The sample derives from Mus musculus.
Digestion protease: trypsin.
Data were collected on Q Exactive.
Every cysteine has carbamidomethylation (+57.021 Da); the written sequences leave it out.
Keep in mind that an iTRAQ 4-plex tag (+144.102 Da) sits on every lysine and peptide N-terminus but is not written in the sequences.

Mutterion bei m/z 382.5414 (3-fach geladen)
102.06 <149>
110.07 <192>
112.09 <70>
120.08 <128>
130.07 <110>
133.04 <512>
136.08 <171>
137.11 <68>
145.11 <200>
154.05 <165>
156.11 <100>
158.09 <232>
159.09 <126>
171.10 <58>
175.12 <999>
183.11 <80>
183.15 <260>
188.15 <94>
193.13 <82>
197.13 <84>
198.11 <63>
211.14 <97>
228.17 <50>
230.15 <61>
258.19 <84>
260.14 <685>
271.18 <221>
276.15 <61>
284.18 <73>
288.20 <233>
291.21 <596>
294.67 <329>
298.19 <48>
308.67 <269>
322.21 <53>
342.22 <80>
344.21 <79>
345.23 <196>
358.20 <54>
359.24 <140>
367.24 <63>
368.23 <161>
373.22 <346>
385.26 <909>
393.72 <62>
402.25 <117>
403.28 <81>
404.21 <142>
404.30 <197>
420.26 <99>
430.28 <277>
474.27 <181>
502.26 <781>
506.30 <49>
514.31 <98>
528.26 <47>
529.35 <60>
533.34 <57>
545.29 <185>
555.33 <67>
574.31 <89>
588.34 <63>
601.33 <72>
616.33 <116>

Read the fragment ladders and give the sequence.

The precursor has m/z 382.5414 and charge 3+, which gives a neutral mass of 1144.602 Da.

y series, C-terminal end first, starting from the mass of water plus a proton (19.018):
y1 175.12: +156.10 = R
y2 288.20: +113.08 = L/I
y3 385.26: +97.06 = P
y4 545.29: +160.03 = C(+57.02)
From the last y ion to the whole peptide (MH+): 600.32 = an unresolved gap

The b ladder begins at 1.007 (a proton) and is read from the N-terminus:
b1 260.14: +259.13 = D with the terminal +144.10
b2 373.22: +113.08 = L/I
b3 502.26: +129.04 = E
b4 601.33: +99.07 = V

The assignment is DIEVCPLR, and calculation gives its mass as 1144.603 Da. The masses do not tell L from I, so that choice is not read from the ladders.

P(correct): 99%
Interpreted peaks:
102.06  E immonium
112.09  R-NH3 immonium
133.04  C(cam) immonium
145.11  tag ion
158.09  y1-NH3
175.12  y1
183.15  internal PL-CO
193.13  y3++
211.14  internal PL
260.14  b1
271.18  y2-NH3
288.20  y2
345.23  a2
367.24  y3-H2O
368.23  y3-NH3
373.22  b2
385.26  y3
474.27  a3
502.26  b3
528.26  y4-NH3
545.29  y4
601.33  b4